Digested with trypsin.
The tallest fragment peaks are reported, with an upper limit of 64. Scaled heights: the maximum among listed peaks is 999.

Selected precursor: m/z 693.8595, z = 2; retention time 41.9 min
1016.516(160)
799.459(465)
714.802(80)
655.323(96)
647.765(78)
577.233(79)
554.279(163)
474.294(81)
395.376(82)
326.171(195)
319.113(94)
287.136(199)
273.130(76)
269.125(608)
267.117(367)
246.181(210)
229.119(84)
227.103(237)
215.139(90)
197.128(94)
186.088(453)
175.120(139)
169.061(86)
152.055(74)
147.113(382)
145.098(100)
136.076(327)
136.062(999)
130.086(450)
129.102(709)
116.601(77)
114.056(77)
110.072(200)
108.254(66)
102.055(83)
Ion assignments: y1 +K at 147.113; y2 +V at 246.181; y4 +LD at 474.294; y7 +PEV at 799.459; b2 +AN at 186.088; b3 +T at 287.136; y1-H2O at 129.102; y1-NH3 at 130.086; b2-NH3 at 169.061; b3-H2O at 269.125; int PEV at 326.171; imm. E at 102.055
Top candidate: ANTAETPEVLDVK (high, 99%)
Mods: none
Elemental formula: C59H99N15O23
Theoretical neutral mass: 1385.7038 Da
Matched intensity: 51%
Observed mass: 1385.704 Da